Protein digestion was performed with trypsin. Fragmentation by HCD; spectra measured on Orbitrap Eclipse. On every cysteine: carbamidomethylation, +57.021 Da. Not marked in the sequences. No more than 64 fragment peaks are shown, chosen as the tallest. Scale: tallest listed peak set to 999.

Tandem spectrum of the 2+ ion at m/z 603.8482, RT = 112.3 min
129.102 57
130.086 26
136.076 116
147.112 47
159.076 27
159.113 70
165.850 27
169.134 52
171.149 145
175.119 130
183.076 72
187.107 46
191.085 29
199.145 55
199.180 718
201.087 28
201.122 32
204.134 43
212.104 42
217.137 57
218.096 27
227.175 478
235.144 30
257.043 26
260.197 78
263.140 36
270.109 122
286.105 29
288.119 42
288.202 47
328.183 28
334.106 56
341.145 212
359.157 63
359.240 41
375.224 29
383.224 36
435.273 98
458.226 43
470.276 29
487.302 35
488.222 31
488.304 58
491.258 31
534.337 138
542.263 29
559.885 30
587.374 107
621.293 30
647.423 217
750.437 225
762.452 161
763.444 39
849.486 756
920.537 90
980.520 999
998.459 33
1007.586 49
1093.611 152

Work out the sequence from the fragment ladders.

The precursor m/z of 603.8482 at charge 2+ translates to a neutral mass of 1205.682 Da.

The y-ion series, read from the C-terminus, with a start of 19.018 (water plus a proton):
y1 175.119: +156.101 = R
y2 288.202: +113.083 = L/I
y3 435.273: +147.071 = F
y4 534.337: +99.064 = V
y5 647.423: +113.086 = L/I
y6 762.452: +115.029 = D
y7 849.486: +87.034 = S
y8 980.520: +131.034 = M
y9 1093.611: +113.091 = L/I
Remaining mass between the last y ion and MH+: 113.08 = L/I

Peptide match LLMSDIVFIR; calc. mass 1205.684 Da. Telling L from I takes more than these masses.

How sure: 99%
Peak annotations: {"y1": 175.119, "a2": 199.180, "b2": 227.175, "y2": 288.202, "internal-MSD": 334.106, "y3": 435.273, "y4": 534.337, "b5-H2O": 542.263, "y5": 647.423, "y6": 762.452, "y7": 849.486, "y8": 980.520, "y9": 1093.611}